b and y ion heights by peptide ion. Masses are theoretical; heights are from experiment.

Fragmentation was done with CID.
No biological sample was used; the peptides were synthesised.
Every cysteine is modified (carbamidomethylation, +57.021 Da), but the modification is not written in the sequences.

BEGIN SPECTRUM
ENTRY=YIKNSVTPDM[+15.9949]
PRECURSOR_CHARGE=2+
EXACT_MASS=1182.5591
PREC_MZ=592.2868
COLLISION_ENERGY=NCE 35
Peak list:
1020.503=1 (y9)
1018.520=10 (b9)
907.419=43 (y8)
903.493=1 (b8)
806.441=100 (b7)
779.324=7 (y7)
705.393=48 (b6)
665.281=1 (y6)
606.325=2 (b5)
578.249=3 (y5)
519.293=3 (b4)
510.755=2 (y9 2+)
509.764=3 (b9 2+)
479.181=61 (y4)
454.213=1 (y8 2+)
405.250=2 (b3)
378.133=97 (y3)
353.200=1 (b6 2+)
281.080=6 (y2)
277.155=8 (b2)
166.053=1 (y1)
END SPECTRUM

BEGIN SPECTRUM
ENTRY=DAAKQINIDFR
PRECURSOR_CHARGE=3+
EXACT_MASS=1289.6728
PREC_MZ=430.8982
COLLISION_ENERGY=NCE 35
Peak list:
905.484=1 (y7)
854.473=1 (b8)
777.425=1 (y6)
741.389=12 (b7)
664.341=6 (y5)
627.346=6 (b6)
588.330=1 (y10 2+)
552.812=100 (y9 2+)
550.298=25 (y4)
517.293=18 (y8 2+)
514.262=5 (b5)
485.254=8 (b9 2+)
453.246=1 (y7 2+)
437.214=24 (y3)
389.216=4 (y6 2+)
386.203=5 (b4)
371.198=24 (b7 2+)
332.674=6 (y5 2+)
322.187=31 (y2)
314.177=4 (b6 2+)
275.653=6 (y4 2+)
258.108=5 (b3)
219.111=1 (y3 2+)
187.071=22 (b2)
175.119=5 (y1)
161.597=1 (y2 2+)
END SPECTRUM

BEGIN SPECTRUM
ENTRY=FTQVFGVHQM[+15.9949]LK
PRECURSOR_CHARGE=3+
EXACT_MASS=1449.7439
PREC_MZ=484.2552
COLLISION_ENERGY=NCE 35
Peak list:
1074.576=1 (y9)
975.508=1 (y8)
828.440=1 (y7)
779.409=1 (b7)
771.418=1 (y6)
680.340=1 (b6)
672.350=2 (y5)
652.826=29 (b11 2+)
652.345=29 (y11 2+)
623.319=1 (b5)
601.821=100 (y10 2+)
596.284=4 (b10 2+)
537.792=19 (y9 2+)
535.291=2 (y4)
522.767=1 (b9 2+)
488.258=2 (y8 2+)
476.250=2 (b4)
414.723=7 (y7 2+)
407.232=1 (y3)
386.213=1 (y6 2+)
377.182=3 (b3)
336.679=3 (y5 2+)
260.197=1 (y2)
249.123=13 (b2)
204.120=1 (y3 2+)
147.113=1 (y1)
END SPECTRUM

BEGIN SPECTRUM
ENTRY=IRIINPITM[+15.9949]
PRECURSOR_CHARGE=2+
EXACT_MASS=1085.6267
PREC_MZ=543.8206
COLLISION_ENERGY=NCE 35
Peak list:
973.550=1 (y8)
921.588=41 (b8)
820.540=100 (b7)
817.449=4 (y7)
707.456=1 (b6)
704.365=1 (y6)
610.404=96 (b5)
591.281=25 (y5)
496.361=30 (b4)
477.238=87 (y4)
461.298=12 (b8 2+)
410.774=4 (b7 2+)
383.277=2 (b3)
380.185=2 (y3)
354.232=3 (b6 2+)
305.705=1 (b5 2+)
270.192=3 (b2)
267.101=66 (y2)
166.053=11 (y1)
END SPECTRUM

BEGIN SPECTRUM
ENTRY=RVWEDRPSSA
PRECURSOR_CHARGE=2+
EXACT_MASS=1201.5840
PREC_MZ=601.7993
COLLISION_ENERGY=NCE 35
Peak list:
1113.544=1 (b9)
1046.490=14 (y9)
947.422=14 (y8)
939.480=1 (b7)
842.427=7 (b6)
761.342=4 (y7)
686.326=95 (b5)
632.300=49 (y6)
571.299=55 (b4)
557.275=6 (b9 2+)
523.749=3 (y9 2+)
517.273=100 (y5)
513.759=7 (b8 2+)
474.215=1 (y8 2+)
442.256=10 (b3)
421.717=43 (b6 2+)
381.175=1 (y7 2+)
361.172=12 (y4)
264.119=1 (y3)
259.140=1 (y5 2+)
256.177=4 (b2)
177.087=1 (y2)
END SPECTRUM

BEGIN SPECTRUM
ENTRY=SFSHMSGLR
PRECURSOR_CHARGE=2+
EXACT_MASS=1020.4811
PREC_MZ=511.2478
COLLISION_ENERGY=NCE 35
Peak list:
934.456=1 (y8)
847.377=6 (b8)
787.388=50 (y7)
734.293=1 (b7)
700.356=27 (y6)
677.271=5 (b6)
590.239=15 (b5)
563.297=74 (y5)
467.732=13 (y8 2+)
459.199=14 (b4)
432.257=47 (y4)
424.192=1 (b8 2+)
394.198=100 (y7 2+)
367.650=2 (b7 2+)
350.682=50 (y6 2+)
345.224=9 (y3)
339.139=1 (b6 2+)
322.140=3 (b3)
295.623=1 (b5 2+)
288.203=1 (y2)
282.152=1 (y5 2+)
235.108=9 (b2)
230.103=1 (b4 2+)
175.119=4 (y1)
END SPECTRUM